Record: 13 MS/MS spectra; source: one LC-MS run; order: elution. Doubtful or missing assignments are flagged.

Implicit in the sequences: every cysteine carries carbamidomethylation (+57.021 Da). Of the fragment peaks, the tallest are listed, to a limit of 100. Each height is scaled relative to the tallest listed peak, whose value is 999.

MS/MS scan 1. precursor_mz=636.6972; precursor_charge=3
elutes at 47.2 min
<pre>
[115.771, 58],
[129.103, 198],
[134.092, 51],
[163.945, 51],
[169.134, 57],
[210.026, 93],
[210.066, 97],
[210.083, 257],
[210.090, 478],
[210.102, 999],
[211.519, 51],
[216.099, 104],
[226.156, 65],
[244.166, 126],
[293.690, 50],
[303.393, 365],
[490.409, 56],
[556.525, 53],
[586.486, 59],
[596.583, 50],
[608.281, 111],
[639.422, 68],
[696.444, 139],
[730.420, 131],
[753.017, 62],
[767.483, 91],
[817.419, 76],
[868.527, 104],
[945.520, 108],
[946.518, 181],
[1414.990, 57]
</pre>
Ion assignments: y2 = 244.166 | y6 = 639.422 | y7 = 696.444 | y8 = 767.483 | y9 = 868.527 | y1-18 = 129.103 | y2-18 = 226.156
Peptide call: KEKPVQEEATAGPVAKPK isolated at M+1 - probable
PTMs: none; Calculated mass: 1906.0524 Da; Backbone bonds with an ion: 5 of 17; Order taken from the database: K1-A9, P13-K16, P17-K18

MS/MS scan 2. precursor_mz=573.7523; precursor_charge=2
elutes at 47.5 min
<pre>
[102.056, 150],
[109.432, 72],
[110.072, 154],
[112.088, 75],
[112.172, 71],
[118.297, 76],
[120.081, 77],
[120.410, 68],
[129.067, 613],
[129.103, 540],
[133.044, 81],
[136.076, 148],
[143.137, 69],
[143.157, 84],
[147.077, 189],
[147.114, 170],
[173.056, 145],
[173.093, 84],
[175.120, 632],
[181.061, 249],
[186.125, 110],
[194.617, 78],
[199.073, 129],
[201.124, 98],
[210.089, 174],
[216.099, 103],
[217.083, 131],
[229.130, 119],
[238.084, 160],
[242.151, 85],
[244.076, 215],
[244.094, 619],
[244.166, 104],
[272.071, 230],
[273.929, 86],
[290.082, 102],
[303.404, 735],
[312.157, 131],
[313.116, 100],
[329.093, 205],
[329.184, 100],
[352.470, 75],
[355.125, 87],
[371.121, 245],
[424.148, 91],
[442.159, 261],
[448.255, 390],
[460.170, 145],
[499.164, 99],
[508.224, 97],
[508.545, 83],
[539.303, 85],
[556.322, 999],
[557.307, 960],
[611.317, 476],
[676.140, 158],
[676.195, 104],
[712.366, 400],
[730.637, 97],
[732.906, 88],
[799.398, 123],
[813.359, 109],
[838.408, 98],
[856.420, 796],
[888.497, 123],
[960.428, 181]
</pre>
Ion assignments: y1 = 175.120 | y4 = 448.255 | y5 = 611.317 | y6 = 712.366 | y7 = 799.398 | y8 = 856.420 | b2 = 290.082 | y8-18 = 838.408 | b2-18 = 272.071 | b3-18 = 329.093 | a1 = 102.056 | imm R-17 = 112.088 | imm C(cam) = 133.044 | imm Y = 136.076
Peptide call: ECGSTYSSVR isolated at M+1 - secure
PTMs: only the fixed ones; Calculated mass: 1144.4819 Da; Backbone bonds with an ion: 6 of 9; Order taken from the database: E1-C2, S7-V9

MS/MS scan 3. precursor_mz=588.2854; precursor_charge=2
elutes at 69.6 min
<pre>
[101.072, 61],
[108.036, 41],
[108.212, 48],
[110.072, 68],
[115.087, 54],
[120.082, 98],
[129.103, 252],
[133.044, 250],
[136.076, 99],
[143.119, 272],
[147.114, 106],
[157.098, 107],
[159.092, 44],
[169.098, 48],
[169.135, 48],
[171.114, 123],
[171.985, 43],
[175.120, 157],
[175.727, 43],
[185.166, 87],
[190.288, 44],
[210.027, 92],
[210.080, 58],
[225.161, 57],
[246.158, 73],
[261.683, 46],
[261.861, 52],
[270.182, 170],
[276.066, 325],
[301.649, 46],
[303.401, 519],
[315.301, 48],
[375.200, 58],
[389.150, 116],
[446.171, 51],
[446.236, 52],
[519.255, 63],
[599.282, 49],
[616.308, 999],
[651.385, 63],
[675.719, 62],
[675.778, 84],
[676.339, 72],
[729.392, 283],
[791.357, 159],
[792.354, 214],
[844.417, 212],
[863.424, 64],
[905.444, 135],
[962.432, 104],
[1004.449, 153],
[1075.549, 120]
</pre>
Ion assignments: y1 = 175.120 | y4 = 519.255 | y5 = 616.308 | y6 = 729.392 | y7 = 844.417 | y8 = 1004.449 | b2 = 171.114 | b4 = 446.171 | y5-17 = 599.282 | a2 = 143.119 | internal-ICD = 389.150 | imm C(cam) = 133.044
Peptide call: GICDLPENTR isolated at M+1 - secure
PTMs: only the fixed ones; Calculated mass: 1173.5448 Da; Backbone bonds with an ion: 6 of 9; Order taken from the database: G1-I2, E7-T9

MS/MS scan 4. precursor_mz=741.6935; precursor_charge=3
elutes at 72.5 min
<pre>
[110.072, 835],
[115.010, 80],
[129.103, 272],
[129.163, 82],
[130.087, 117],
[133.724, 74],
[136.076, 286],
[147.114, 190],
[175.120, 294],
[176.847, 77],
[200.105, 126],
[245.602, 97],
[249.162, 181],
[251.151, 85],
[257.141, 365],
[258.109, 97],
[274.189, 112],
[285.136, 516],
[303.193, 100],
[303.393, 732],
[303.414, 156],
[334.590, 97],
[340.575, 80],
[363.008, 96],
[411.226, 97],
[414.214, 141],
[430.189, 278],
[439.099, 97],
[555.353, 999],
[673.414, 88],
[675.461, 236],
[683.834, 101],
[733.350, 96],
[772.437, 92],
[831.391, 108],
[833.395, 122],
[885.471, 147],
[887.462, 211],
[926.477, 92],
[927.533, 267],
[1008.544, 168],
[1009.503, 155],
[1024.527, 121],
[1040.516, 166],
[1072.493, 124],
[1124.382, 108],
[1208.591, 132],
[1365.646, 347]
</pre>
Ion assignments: y1 = 175.120 | y2 = 274.189 | y6 = 772.437 | y7 = 887.462 | y8 = 1024.527 | y11 = 1365.646 | b2 = 285.136 | b3-18 = 430.189 | a2 = 257.141 | internal-YIH = 414.214 | imm H = 110.072 | imm Y = 136.076
Peptide call: HFYIHSAPEDHDEQQIVR isolated at M+2 - probable
PTMs: none; Calculated mass: 2220.0348 Da; Backbone bonds with an ion: 7 of 17; Order taken from the database: H1-F2, Y3-A7, P8-D10, E13-I16

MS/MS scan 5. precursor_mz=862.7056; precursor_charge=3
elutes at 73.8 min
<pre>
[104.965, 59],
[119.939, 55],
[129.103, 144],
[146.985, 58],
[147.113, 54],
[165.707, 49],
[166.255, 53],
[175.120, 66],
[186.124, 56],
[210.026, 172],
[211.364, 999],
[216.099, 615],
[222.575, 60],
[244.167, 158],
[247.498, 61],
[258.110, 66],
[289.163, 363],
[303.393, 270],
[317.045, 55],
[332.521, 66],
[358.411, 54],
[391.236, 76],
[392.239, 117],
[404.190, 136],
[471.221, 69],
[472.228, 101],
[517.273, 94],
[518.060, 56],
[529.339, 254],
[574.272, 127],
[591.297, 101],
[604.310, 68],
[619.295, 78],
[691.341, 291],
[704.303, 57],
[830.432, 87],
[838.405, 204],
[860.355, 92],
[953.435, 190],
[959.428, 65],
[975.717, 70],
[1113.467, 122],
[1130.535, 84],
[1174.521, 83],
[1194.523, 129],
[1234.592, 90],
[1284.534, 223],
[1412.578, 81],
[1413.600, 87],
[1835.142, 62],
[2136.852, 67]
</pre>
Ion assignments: y1 = 175.120 | y2 = 289.163 | y3 = 404.190 | y4 = 517.273 | y5 = 604.310 | y6 = 691.341 | y7 = 838.405 | y8 = 953.435 | y9 = 1113.467 | y11 = 1284.534 | y12 = 1412.578 | b2 = 216.099 | b11 = 1174.521
Peptide call: TNVN(+0.98)GKCENGVQGNCDFSSIDNR - uncertain or TNVNGKCEN(+0.98)GVQGNCDFSSIDNR - uncertain

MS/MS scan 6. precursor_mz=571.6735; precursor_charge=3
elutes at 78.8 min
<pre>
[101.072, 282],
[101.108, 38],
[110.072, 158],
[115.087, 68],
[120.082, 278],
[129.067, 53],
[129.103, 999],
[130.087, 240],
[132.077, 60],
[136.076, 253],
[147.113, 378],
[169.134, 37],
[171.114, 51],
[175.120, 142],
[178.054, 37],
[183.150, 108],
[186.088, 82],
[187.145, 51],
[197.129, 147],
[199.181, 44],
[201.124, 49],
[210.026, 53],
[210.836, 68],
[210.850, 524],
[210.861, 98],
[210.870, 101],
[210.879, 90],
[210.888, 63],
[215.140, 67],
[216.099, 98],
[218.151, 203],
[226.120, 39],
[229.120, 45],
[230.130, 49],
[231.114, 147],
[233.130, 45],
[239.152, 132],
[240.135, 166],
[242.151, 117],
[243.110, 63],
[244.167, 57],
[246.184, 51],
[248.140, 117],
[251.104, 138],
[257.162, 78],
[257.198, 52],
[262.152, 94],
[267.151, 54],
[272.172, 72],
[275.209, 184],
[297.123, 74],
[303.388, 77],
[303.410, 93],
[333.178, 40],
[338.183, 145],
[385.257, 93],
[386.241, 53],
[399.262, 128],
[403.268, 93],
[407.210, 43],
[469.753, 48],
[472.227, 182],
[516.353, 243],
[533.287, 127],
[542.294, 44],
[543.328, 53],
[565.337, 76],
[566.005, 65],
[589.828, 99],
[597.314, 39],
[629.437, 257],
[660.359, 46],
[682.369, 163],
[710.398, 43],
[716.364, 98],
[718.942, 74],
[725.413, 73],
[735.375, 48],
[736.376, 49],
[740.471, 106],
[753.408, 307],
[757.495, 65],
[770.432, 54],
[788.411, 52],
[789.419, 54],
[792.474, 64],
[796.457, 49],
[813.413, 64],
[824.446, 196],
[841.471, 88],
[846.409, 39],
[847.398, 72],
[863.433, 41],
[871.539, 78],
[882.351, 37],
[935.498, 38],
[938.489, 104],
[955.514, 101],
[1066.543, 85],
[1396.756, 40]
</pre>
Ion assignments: y1 = 147.113 | y2 = 275.209 | y3 = 403.268 | y4 = 516.353 | y5 = 629.437 | y6 = 757.495 | y7 = 871.539 | y13^2 = 718.942 | y14^2 = 792.474 | b7 = 770.432 | b8 = 841.471 | b9 = 955.514 | b10^2 = 542.294 | y1-18 = 129.103 | y1-17 = 130.087 | y2-18 = 257.198 | y3-18 = 385.257 | y3-17 = 386.241 | y6-17 = 740.471 | b4-17 = 472.227 | b6-17 = 682.369 | b7-17 = 753.408 | b8-17 = 824.446 | b9-17 = 938.489 | b9-17^2 = 469.753 | b10-17 = 1066.543 | b10-18^2 = 533.287 | b11-18^2 = 589.828 | b13-18^2 = 710.398 | a1 = 101.072 | a2 = 248.140 | prec-18^3 = 565.337 | imm K = 101.108 | imm F = 120.082
Peptide call: QFGRPLAANQLIQKK isolated at M+1 - secure
PTMs: none; Calculated mass: 1710.9893 Da; Backbone bonds with an ion: 10 of 14; Order taken from the database: G3-A7

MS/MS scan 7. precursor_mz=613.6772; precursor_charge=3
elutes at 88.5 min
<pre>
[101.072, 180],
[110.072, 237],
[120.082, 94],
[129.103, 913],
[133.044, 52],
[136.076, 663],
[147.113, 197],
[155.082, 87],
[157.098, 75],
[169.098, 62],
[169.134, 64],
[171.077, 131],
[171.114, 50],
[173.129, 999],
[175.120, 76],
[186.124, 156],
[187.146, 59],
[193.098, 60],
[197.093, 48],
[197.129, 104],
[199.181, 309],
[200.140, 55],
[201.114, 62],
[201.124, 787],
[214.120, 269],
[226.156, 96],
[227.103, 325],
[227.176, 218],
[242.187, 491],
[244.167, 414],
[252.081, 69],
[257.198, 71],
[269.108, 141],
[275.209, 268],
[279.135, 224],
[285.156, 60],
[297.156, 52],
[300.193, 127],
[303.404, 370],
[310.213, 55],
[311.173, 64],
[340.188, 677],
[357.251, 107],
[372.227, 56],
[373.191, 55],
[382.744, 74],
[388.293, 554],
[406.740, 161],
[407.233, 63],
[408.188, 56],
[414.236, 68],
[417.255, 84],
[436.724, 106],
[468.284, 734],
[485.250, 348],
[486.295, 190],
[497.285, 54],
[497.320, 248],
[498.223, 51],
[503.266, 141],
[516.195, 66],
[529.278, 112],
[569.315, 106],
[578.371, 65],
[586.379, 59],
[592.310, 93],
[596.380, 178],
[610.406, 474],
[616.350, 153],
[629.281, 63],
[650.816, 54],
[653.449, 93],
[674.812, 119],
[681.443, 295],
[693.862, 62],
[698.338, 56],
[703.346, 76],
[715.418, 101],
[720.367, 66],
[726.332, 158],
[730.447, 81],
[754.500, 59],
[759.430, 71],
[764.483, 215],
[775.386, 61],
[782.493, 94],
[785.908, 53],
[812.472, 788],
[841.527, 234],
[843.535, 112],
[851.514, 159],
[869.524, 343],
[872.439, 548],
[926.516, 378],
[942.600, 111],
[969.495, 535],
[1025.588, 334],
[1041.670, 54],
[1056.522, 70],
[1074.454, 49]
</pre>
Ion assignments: y1 = 147.113 | y2 = 244.167 | y3 = 357.251 | y7 = 775.386 | y8 = 872.439 | y8^2 = 436.724 | y9 = 969.495 | y9^2 = 485.250 | y10 = 1056.522 | b5 = 497.320 | b6 = 610.406 | b7 = 681.443 | b8 = 782.493 | b9 = 869.524 | y1-18 = 129.103 | y2-18 = 226.156 | b8-18 = 764.483 | b8-18^2 = 382.744 | b9-18 = 851.514 | a7 = 653.449 | a8 = 754.500 | a9 = 841.527 | internal-PPSSE = 498.223 | internal-PSSED = 516.195 | internal-PSSEDL = 629.281
Peptide call: RLVAGLATSPPSSEDLPK isolated at M+1 - probable
PTMs: none; Calculated mass: 1836.9945 Da; Backbone bonds with an ion: 10 of 17; Order taken from the database: R1-G5, S12-D15

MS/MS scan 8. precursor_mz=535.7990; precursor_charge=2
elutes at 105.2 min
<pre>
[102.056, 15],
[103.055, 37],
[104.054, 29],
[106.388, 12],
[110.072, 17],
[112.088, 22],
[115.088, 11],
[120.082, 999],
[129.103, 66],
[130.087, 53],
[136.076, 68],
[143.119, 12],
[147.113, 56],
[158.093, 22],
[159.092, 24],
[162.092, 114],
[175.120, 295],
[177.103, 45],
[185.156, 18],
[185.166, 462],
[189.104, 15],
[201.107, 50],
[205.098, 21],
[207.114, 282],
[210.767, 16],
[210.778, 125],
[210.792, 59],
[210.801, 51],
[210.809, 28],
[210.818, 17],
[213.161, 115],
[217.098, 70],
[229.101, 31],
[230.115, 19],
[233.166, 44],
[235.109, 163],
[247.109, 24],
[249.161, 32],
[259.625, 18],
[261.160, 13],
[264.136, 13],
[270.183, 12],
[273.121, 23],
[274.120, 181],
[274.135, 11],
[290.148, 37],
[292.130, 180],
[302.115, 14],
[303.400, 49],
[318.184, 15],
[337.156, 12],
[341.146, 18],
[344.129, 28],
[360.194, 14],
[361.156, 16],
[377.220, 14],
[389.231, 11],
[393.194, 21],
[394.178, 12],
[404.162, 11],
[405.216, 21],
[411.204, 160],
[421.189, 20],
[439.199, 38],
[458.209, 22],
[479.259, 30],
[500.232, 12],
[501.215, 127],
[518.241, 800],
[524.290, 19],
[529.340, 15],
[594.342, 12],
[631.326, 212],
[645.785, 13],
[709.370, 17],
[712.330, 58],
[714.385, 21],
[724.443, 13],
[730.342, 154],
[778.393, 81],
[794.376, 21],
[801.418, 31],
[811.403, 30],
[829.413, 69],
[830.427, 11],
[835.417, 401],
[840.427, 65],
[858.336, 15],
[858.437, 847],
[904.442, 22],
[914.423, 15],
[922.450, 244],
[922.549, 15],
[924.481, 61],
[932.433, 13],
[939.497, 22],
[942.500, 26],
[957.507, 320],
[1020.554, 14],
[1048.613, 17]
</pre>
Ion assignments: y1 = 147.113 | y3 = 341.146 | y6 = 714.385 | y7 = 801.418 | y8 = 858.437 | y9 = 957.507 | y9^2 = 479.259 | b2 = 213.161 | b3 = 270.183 | b9 = 924.481 | y1-18 = 129.103 | y1-17 = 130.087 | y8-18 = 840.427 | y9-18 = 939.497 | a2 = 185.166 | internal-GSF-18 = 274.120 | internal-GSF = 292.130 | internal-GSFL = 405.216 | imm F = 120.082
Peptide call: IVGSFLIGDK and a sodium ion in place of a proton (+21.982 Da), position not fixed by the fragments - probable

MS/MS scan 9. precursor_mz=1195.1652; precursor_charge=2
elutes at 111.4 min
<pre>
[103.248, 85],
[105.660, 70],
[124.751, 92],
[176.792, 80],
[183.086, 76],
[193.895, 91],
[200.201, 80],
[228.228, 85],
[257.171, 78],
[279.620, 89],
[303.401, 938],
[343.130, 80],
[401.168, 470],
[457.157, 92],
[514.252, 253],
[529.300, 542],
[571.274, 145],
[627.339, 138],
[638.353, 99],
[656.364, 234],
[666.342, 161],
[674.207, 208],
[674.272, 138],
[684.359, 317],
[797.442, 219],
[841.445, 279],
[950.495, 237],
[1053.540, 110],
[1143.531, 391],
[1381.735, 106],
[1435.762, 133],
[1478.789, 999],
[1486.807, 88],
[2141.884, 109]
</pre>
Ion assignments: y5 = 529.300 | y8 = 841.445 | y13 = 1381.735 | y14 = 1478.789 | b6 = 627.339 | b8 = 797.442 | internal-PSTD = 401.168 | internal-PSTDI = 514.252 | internal-PSTDIG = 571.274 | internal-PPTIQT = 638.353
Peptide call: ILPSTDIGLPPTIQTPSQPPTSK isolated at M+1 - probable
PTMs: none; Calculated mass: 2387.2948 Da; Backbone bonds with an ion: 6 of 22; Order taken from the database: I1-D6, I7-G8, P11-T15, P16-Q18, P19-K23

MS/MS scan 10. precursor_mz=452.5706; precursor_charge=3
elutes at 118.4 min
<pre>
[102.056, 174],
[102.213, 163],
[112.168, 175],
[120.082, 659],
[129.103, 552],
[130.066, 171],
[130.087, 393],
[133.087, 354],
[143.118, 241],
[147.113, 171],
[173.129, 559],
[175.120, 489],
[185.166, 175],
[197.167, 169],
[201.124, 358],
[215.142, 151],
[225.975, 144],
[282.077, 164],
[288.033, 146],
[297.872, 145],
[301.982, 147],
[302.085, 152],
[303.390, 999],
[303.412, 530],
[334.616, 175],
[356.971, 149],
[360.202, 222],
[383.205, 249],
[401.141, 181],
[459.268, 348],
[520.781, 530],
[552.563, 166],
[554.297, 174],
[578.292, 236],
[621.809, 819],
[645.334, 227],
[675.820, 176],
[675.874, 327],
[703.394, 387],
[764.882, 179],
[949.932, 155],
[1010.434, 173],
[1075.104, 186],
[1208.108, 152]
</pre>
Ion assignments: y1 = 175.120 | y3 = 360.202 | y4 = 459.268 | y9^2 = 520.781 | y10^2 = 578.292 | y11^2 = 621.809 | b2 = 201.124 | a2 = 173.129 | imm F = 120.082
Peptide call: LSDGLFLEVANR, carrying a sodium ion in place of a proton (+21.982 Da) at an undetermined site - probable

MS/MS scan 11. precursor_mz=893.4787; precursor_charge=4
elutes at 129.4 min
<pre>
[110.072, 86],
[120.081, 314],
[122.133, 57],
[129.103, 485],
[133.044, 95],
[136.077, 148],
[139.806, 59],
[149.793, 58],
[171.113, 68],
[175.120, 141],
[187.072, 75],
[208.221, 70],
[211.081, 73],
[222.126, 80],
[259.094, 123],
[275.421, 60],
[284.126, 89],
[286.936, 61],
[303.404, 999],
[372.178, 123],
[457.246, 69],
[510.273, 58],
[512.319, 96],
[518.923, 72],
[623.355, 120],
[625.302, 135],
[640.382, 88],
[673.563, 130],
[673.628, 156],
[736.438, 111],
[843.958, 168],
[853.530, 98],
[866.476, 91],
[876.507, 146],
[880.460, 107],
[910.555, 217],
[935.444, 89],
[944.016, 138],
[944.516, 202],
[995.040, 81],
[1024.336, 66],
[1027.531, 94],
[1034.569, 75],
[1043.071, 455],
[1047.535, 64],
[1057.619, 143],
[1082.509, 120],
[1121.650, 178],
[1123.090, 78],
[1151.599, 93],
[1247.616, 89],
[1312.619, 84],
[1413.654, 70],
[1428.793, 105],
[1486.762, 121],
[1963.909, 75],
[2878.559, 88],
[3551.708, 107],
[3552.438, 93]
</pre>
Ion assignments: y1 = 175.120 | y15^2 = 843.958 | y17^2 = 944.016 | y19^2 = 1043.071 | y20^2 = 1123.090 | y21^2 = 1151.599 | b8 = 866.476 | b11 = 1121.650 | y19-17^2 = 1034.569 | internal-PAD = 284.126 | internal-PPFPA = 510.273 | internal-PPFPAD = 625.302 | imm F = 120.081 | imm C(cam) = 133.044 | y17^2 13C = 944.516
Peptide call: LKPPFPADVGVFGCPTTVTNVETVAVAPTICRR isolated at M+1 - probable
PTMs: only the fixed ones; Calculated mass: 3568.8534 Da; Backbone bonds with an ion: 8 of 32; Order taken from the database: L1-D8, V9-V11, P15-T16, T17-V18, T19-R32

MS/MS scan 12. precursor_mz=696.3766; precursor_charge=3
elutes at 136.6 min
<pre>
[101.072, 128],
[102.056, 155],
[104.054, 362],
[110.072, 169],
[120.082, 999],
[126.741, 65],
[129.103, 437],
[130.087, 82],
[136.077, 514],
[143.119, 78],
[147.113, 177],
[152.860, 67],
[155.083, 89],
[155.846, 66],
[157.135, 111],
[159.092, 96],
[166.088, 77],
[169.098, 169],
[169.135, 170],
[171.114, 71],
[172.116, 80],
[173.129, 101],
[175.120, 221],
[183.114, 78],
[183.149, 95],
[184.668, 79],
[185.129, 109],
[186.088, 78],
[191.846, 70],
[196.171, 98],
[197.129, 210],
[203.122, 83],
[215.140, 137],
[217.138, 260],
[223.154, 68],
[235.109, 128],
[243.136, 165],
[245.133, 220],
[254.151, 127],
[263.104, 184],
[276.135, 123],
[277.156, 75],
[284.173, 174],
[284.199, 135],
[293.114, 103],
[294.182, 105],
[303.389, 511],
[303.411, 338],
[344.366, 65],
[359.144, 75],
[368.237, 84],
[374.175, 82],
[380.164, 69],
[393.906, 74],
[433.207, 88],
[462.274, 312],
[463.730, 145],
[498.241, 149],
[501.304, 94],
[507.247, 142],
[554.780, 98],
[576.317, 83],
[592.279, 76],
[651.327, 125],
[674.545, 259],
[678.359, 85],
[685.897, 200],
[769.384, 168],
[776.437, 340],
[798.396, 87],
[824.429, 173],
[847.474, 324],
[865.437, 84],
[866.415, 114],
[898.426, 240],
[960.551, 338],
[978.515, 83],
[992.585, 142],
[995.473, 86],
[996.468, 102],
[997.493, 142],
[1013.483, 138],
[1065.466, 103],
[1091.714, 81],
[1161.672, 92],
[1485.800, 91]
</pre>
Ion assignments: y1 = 147.113 | y2 = 294.182 | y3^2 = 183.114 | y4 = 462.274 | y5 = 576.317 | y7 = 776.437 | y8 = 847.474 | y9 = 960.551 | b5 = 651.327 | b6 = 798.396 | b7^2 = 463.730 | b8 = 1013.483 | b8^2 = 507.247 | y1-18 = 129.103 | y1-17 = 130.087 | y2-17 = 277.156 | y17-17^2 = 978.515 | b8-18 = 995.473 | b8-17 = 996.468 | b8-18^2 = 498.241 | b9-18^2 = 554.780 | imm Q = 101.072 | imm E = 102.056 | imm H = 110.072 | imm F = 120.082
Peptide call: IDRHEFQSILASLNPAFK isolated at M+1 - secure
PTMs: none; Calculated mass: 2085.1007 Da; Backbone bonds with an ion: 12 of 17; Order taken from the database: I1-E5, S12-L13

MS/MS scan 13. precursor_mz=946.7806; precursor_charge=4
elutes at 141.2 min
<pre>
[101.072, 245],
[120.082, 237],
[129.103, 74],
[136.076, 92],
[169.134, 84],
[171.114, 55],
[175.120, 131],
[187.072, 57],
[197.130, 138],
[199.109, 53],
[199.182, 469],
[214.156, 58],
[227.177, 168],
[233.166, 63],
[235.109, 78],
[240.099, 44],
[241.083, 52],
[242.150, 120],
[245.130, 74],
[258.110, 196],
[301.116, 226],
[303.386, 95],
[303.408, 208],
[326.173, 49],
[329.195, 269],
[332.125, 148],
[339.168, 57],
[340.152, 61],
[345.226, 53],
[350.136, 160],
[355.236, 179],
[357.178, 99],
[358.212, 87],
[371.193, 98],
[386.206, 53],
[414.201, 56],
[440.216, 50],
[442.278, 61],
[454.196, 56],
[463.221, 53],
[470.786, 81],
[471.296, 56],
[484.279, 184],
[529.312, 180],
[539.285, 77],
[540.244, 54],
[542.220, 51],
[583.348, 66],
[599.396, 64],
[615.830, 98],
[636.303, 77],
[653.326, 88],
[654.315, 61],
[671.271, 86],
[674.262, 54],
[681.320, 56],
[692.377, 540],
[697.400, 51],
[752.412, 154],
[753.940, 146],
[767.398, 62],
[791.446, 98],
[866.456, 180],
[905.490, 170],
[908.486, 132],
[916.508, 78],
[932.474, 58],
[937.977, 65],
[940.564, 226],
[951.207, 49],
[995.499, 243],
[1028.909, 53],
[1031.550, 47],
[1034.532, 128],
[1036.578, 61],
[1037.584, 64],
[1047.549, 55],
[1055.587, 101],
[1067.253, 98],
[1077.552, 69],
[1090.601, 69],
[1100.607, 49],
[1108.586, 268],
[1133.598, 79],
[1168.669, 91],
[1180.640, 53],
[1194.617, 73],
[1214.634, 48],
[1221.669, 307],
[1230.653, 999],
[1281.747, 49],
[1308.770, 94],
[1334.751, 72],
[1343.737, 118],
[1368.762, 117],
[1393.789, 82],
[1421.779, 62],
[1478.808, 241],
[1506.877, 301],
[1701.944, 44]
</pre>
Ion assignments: y1 = 175.120 | y3 = 329.195 | y4 = 442.278 | y5 = 529.312 | y6 = 692.377 | y7 = 791.446 | y8 = 905.490 | y9 = 1034.532 | y10 = 1133.598 | y11 = 1230.653 | y11^2 = 615.830 | y12 = 1343.737 | y24^2 = 1368.762 | b2 = 227.177 | b3 = 355.236 | b4 = 484.279 | b5 = 583.348 | b8 = 932.474 | b7-18 = 767.398 | b13-18 = 1421.779 | a2 = 199.182 | internal-PVE = 326.173 | internal-DSF-18 = 332.125 | internal-QEV-18 = 339.168 | internal-DSF = 350.136 | internal-QEV = 357.178 | internal-FIP = 358.212 | internal-LQE = 371.193 | internal-PVEN = 440.216 | internal-DSFI = 463.221 | internal-PFLL = 471.296 | internal-PVENV = 539.285 | imm Q = 101.072 | imm F = 120.082 | imm Y = 136.076
Peptide call: LLQEVDSFIPTPVRELDKPFLLPVENVYSIPGR isolated at M+3 - secure
PTMs: none; Calculated mass: 3780.0502 Da; Backbone bonds with an ion: 17 of 32; Order taken from the database: D6-F8, P10-L21, P31-G32

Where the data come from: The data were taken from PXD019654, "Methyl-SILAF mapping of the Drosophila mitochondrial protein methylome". Sample source (organism): Drosophila melanogaster. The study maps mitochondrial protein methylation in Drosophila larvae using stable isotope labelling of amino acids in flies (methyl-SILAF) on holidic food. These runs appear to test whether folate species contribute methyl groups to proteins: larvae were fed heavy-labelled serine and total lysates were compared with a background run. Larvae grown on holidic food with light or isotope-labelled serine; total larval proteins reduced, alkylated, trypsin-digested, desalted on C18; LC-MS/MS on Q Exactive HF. Enzyme: trypsin. The method of fragmentation was HCD.